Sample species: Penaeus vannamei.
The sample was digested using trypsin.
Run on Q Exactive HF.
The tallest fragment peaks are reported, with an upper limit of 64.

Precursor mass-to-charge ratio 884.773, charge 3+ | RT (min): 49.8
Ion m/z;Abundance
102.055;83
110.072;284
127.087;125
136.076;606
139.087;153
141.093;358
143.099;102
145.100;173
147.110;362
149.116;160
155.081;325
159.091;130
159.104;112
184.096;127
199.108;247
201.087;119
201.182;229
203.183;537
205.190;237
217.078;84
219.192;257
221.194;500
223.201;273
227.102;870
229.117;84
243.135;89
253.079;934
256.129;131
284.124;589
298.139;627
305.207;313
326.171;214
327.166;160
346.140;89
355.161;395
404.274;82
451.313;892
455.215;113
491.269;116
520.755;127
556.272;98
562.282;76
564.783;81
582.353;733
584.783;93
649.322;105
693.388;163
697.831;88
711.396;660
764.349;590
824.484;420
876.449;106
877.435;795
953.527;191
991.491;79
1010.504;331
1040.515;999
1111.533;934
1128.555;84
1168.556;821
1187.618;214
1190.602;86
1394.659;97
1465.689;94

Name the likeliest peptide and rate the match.
1) [iTRAQ8plex]-PC[Carbamidomethyl]SDIYAGPEAFSEIEMK[iTRAQ8plex] (99%)

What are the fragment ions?
102.055: imm(E), 127.087: internal GP-CO, 136.076: imm(Y), 155.081: internal GP, 199.108: internal PE-CO, 201.087: internal EA, 227.102: internal PE, 229.117: internal DI, 243.135: internal EI, 284.124: internal GPE, 298.139: internal PEA, 355.161: internal AGPE, 451.313: y1, 562.282: b2, 582.353: y2, 649.322: b3, 693.388: y3-H2O, 711.396: y3, 764.349: b4, 824.484: y4, 877.435: b5, 953.527: y5, 1040.515: b6, 1111.533: b7, 1168.556: b8, 1187.618: y7, 1394.659: b10, 1465.689: b11